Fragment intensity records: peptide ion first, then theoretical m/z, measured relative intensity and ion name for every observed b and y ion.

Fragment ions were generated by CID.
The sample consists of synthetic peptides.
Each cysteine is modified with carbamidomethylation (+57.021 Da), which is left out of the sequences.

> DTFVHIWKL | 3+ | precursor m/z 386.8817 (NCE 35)
217.082=18 b2
280.184=3 y4²⁺
348.713=10 y5²⁺
364.150=3 b3
398.247=52 y6²⁺
446.276=1 y3
463.219=1 b4
471.782=100 y7²⁺
514.272=1 b8²⁺
522.305=5 y8²⁺
559.360=2 y4

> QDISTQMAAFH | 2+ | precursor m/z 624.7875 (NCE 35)
244.093=13 b2
303.145=19 y2
352.663=3 y6²⁺
357.177=31 b3
374.182=60 y3
403.187=1 y7²⁺
444.209=7 b4
445.219=56 y4
446.703=14 y8²⁺
503.245=8 y9²⁺
545.257=6 b5
560.758=3 y10²⁺
576.260=71 y5
673.315=5 b6
704.318=40 y6
804.356=5 b7
805.366=44 y7
875.393=18 b8
892.398=100 y8
946.430=6 b9
1005.482=35 y9
1093.498=8 b10
1120.509=3 y10

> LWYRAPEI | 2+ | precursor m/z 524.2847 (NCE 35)
261.145=5 y2
300.171=40 b2
310.171=3 b4²⁺
358.197=10 y3
374.703=2 y6²⁺
394.216=7 b6²⁺
429.234=12 y4
458.737=100 b7²⁺
463.234=10 b3
467.743=62 y7²⁺
585.336=10 y5
619.335=7 b4
690.372=17 b5
748.399=82 y6
787.425=7 b6
916.468=28 b7
934.478=7 y7

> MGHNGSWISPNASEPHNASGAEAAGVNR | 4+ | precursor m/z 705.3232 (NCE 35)
289.162=3 y2
294.167=3 y6²⁺
358.688=1 y7²⁺
385.656=1 b7²⁺
388.230=6 y3
442.198=5 b8²⁺
445.252=50 y4
466.233=2 y10²⁺
485.714=12 b9²⁺
516.289=26 y5
534.240=3 b10²⁺
558.773=2 y12²⁺
568.251=3 b16³⁺
584.225=1 b6
587.326=14 y6
591.261=4 b11²⁺
606.266=3 b17³⁺
616.958=100 y19³⁺
626.780=6 b12²⁺
627.303=3 y13²⁺
629.945=7 b18³⁺
645.968=35 y20³⁺
658.955=5 b19³⁺
670.296=7 b13²⁺
675.829=20 y14²⁺
677.962=10 b20³⁺
683.663=7 y21³⁺
716.369=7 y7
734.817=16 b14²⁺
740.350=2 y15²⁺
744.656=39 b22³⁺
745.689=3 y22³⁺
768.335=79 b23³⁺
770.304=7 b7
774.700=2 y23³⁺
783.344=4 b15²⁺
783.866=11 y16²⁺
787.406=4 y8
792.014=41 b24³⁺
811.021=15 b25³⁺
819.385=4 y17²⁺
831.722=2 y25³⁺
844.427=4 y9
851.873=2 b16²⁺
876.406=5 y18²⁺
877.408=2 y26³⁺
882.058=3 b27³⁺
883.388=14 b8
924.933=54 y19²⁺
931.459=3 y10
944.413=3 b18²⁺
968.449=24 y20²⁺
970.420=33 b9
987.929=2 b19²⁺
1016.440=3 b20²⁺
1024.991=2 y21²⁺
1051.958=7 b21²⁺
1116.539=22 y12
1151.998=10 b23²⁺
1216.028=2 b25²⁺

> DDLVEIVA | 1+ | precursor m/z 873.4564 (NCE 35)
431.250=1 y4
443.214=2 b4
572.256=8 b5
643.403=1 y6
685.340=47 b6
784.409=100 b7

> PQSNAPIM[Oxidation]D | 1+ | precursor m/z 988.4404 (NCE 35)
281.080=3 y2
313.151=7 b3
394.164=1 y3
427.194=13 b4
491.217=100 y4
498.231=42 b5
562.254=47 y5
595.283=3 b6
676.297=11 y6
708.367=10 b7
763.329=38 y7
855.403=22 b8